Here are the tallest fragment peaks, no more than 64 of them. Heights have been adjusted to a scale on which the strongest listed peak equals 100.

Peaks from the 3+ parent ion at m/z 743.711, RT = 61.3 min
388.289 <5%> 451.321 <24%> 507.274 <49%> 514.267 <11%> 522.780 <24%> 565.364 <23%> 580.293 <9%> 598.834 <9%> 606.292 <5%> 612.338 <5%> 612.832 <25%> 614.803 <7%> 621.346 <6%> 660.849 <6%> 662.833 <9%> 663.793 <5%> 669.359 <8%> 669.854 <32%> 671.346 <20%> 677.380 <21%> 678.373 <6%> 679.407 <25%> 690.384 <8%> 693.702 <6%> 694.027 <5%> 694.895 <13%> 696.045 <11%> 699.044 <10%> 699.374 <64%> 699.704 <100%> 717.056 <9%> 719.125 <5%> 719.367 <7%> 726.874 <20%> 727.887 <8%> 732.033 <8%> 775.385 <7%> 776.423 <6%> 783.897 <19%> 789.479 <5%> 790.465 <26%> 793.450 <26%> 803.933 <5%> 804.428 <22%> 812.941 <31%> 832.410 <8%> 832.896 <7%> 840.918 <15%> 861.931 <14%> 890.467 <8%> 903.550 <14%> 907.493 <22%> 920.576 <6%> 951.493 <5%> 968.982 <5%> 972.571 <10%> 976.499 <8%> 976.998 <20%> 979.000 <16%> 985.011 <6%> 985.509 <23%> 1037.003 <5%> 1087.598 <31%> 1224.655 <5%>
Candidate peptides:
1) (+304.21)-SHPTIDN(+0.98)DHNNNNK(+304.21) | high
2) (+304.21)-SHPTIDNDHNNNNK(+304.21) picked at isotope +1 | very low
Elemental formula: C80[13C]14H147N25[15N]4O33
Explained intensity: 18%
Order not shown by the fragments: S1-N7
Ion assignments, taking the likeliest candidate:
* 793.450 = y4+
* 679.407 = y3+
* 522.780 = y6++
* 451.321 = y1+
* 565.364 = y2+
* 907.493 = y5+
* 514.267 = y6-NH3++
* 580.293 = y7++
* 890.467 = y5-NH3+
* 776.423 = y4-NH3+

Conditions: Derived from Plasmodium falciparum 3D7. Sample details: strain: 3D7; material: schizonts; treatment: compound 2 for 2 h then washout for 15 min; extract: phosphopeptides (SMOAC TiO2 and Fe-NTA), high pH reversed-phase fraction; tmt mix: PKG-GFP control, pkg T695A and pkg T695E lines (rapamycin treated), 3 biological x 2 technical replicates; fraction: 4. Proteolytic enzyme: trypsin. Precursors were fragmented using CID; instrument: Orbitrap Eclipse.